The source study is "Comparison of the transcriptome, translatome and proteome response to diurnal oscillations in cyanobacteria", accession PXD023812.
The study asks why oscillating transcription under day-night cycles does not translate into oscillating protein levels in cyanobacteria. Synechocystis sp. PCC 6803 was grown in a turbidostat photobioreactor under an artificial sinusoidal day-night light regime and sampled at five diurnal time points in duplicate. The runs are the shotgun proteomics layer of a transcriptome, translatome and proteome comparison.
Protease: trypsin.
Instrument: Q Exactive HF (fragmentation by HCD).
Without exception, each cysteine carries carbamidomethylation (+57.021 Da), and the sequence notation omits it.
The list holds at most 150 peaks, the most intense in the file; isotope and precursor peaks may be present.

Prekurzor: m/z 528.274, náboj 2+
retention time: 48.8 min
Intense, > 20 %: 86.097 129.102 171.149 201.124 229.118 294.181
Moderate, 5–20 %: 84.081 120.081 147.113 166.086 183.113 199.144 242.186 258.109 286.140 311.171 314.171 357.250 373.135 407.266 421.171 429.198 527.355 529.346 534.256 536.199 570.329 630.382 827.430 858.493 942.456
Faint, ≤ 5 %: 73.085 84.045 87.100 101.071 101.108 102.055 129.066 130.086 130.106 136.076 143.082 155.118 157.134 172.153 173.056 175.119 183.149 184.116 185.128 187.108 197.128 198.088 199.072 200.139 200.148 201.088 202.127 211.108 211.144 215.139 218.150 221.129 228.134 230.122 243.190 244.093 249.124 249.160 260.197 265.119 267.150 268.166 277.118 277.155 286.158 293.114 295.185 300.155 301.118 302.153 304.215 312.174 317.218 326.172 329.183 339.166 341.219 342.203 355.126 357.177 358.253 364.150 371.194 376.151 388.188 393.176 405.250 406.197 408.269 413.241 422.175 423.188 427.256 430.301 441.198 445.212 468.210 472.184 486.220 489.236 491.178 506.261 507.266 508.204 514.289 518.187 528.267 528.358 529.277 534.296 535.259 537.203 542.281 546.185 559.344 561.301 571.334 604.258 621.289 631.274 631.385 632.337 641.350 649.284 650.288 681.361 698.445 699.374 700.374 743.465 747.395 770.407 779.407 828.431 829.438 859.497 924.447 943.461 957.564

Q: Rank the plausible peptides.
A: LDGAEYLKF
P(correct): 99%
Runners-up: nothing close

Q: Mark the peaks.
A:
166.086  y1
294.181  y2
407.266  y3
570.329  y4
699.374  y5
770.407  y6
827.430  y7
942.456  y8
229.118  b2
286.140  b3
357.177  b4
486.220  b5
649.284  b6
277.155  y2-NH3
681.361  y5-H2O
924.447  y8-H2O
211.108  b2-H2O
339.166  b4-H2O
468.210  b5-H2O
631.274  b6-H2O
201.124  a2
329.183  a4
621.289  a6
101.071  GA-CO internal
129.066  GA internal
173.056  DG internal
201.088  AE internal
242.186  LK internal
244.093  DGA internal
258.109  GAE internal
265.119  EY-CO internal
293.114  EY internal
364.150  AEY internal
373.135  DGAE internal
388.188  EYL-H2O internal
405.250  YLK internal
406.197  EYL internal
421.171  GAEY internal
534.296  EYLK internal
84.045  imm(E-H2O)
84.081  imm(K-NH3)
86.097  imm(L/I)
101.108  imm(K)
102.055  imm(E)
120.081  imm(F)
136.076  imm(Y)
87.100  imm(L/I) M+1
202.127  a2 M+1
230.122  b2 M+1
243.190  LK internal M+1
295.185  y2 M+1
408.269  y3 M+1
422.175  GAEY internal M+1
571.334  y4 M+1
650.288  b6 M+1
700.374  y5 M+1
828.431  y7 M+1
829.438  y7 M+2
943.461  y8 M+1
Another precursor seems to contribute: VVDLAEIVAK (2+, m/z 528.82): y1 147.113, b2 199.144, y2 218.150, b3 314.171, y3 317.218, b4 427.256, y4 430.301, y5 559.344, y6 630.382, y7 743.465, y8 858.493, y9 957.564